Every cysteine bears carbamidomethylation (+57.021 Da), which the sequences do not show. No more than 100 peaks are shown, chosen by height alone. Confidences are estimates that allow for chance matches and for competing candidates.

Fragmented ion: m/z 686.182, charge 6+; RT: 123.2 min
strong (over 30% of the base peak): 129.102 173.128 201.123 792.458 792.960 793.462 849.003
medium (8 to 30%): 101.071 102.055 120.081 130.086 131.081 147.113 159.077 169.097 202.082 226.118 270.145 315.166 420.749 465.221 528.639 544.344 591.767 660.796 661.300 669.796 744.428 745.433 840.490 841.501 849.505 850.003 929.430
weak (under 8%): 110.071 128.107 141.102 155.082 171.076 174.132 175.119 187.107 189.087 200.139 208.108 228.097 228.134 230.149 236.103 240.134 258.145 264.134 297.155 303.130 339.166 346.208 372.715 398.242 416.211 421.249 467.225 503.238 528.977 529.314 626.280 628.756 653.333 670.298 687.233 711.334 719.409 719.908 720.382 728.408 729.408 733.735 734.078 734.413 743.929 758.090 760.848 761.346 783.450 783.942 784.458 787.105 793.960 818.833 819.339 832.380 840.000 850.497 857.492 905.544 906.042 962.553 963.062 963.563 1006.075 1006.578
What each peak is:
y1 +K	147.113
y5	544.344
y9	840.490
y9(2+)	420.749
y14(2+)	743.929
y15(2+) +P	792.458
y15(3+)	528.639
y16(2+) +I	849.003
y17(2+) +I	905.544
y18(2+) +N	962.553
y19(2+) +S	1006.075
y21(3+) +ST	733.735
b2 +TV	201.123
y1-H2O	129.102
y1-NH3	130.086
y15-H2O(2+)	783.450
y15-NH3(2+)	783.942
y16-H2O(2+)	840.000
b3-H2O	270.145
b16-H2O(2+)	818.833
a2	173.128
SA-CO internal	131.081
PA-CO internal	141.102
PG internal	155.082
SA internal	159.077
PA internal	169.097
ST-H2O internal	171.076
VS internal	187.107
ST internal	189.087
NI-CO internal	200.139
SN internal	202.082
PAG internal	226.118
NI internal	228.134
TK internal	230.149
APA internal	240.134
VSA internal	258.145
PAGA internal	297.155
TSN internal	303.130
SNI internal	315.166
PATK internal	398.242
TSNI internal	416.211
PPRHQK internal	744.428
Imm-Q	101.071
Imm-H	110.071
a2 13C	174.132
y9(2+) 13C	421.249
y15(3+) 13C	528.977
y15(3+) 13C2	529.314
PPRHQK internal 13C	745.433
y15(2+) 13C	792.960
y15(2+) 13C2	793.462
y15(2+) 13C3	793.960
b16-H2O(2+) 13C	819.339
y16(2+) 13C	849.505
y16(2+) 13C2	850.003
y17(2+) 13C	906.042
y18(2+) 13C	963.062
y18(2+) 13C2	963.563
y19(2+) 13C	1006.578
Assignment: TVSS(ph)PPTS(ph)PRPGSAATVSASTSNIIPPRHQKPAGAPATKK picked at isotope +2
Probability: 0.10
Also possible: TVSSPPTS(ph)PRPGSAATVS(ph)ASTSNIIPPRHQKPAGAPATKK picked at isotope +2 - 0.05; TVS(ph)S(ph)PPTSPRPGSAATVSASTSNIIPPRHQKPAGAPATKK picked at isotope +2 - 0.05; TVS(ph)SPPTS(ph)PRPGSAATVSASTSNIIPPRHQKPAGAPATKK picked at isotope +2 - 0.05
The fragments leave the site open.

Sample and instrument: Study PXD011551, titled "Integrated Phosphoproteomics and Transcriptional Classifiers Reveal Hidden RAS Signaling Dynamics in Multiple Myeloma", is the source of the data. organism=Homo sapiens. Experimental condition: health: multiple myeloma; strain: AMO-1; extract: phosphopeptide enrichment (Fe3+-IMAC). Enzyme used for proteolysis: trypsin. Acquisition: HCD on Q Exactive Plus.